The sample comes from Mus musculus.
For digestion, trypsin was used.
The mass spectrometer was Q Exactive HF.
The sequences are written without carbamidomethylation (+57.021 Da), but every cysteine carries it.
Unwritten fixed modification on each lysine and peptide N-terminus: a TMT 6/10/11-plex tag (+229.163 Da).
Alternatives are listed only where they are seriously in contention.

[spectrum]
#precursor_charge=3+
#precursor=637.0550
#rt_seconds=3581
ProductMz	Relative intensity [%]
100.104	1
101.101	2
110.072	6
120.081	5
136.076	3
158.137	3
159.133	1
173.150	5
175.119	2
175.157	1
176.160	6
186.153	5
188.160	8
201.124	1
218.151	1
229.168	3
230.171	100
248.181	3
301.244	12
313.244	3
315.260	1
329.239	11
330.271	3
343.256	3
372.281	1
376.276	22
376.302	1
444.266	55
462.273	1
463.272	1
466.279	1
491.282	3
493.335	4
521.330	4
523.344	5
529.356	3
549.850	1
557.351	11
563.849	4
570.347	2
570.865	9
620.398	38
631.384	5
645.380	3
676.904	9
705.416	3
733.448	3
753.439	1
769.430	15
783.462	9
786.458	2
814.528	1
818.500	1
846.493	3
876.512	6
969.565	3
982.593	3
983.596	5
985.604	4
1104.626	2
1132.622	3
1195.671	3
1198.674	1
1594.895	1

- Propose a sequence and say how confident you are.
  VDLPDKYPFK
ID confidence: 99%

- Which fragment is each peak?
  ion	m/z
immonium F	120.081
immonium Y	136.076
whole tag	230.171
a(1)	301.244
b(1)	329.239
y(1)	376.276
b(2)	444.266
int. KY-CO	493.335
int. KY	521.330
y(2)	523.344
a(3)	529.356
b(3)	557.351
b(6)²⁺	563.849
int. PDK	570.347
y(5)²⁺	570.865
y(3)	620.398
b(7)²⁺	645.380
y(7)²⁺	676.904
y(8)²⁺	733.448
b(5)	769.430
y(4)	783.462

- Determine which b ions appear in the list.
  b1, b2, b3, b5, b6 and b7.

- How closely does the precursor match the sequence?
  Compared with the calculated m/z (637.0516), the error amounts to +5.4 ppm.

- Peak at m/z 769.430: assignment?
  m/z 769.430 is assigned as b(5), that is, the first 5 residues (VDLPD), charge 1+.

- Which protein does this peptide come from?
  Ubiquitin-conjugating enzyme E2 H (Ube2h, P62257), residues 55 to 64.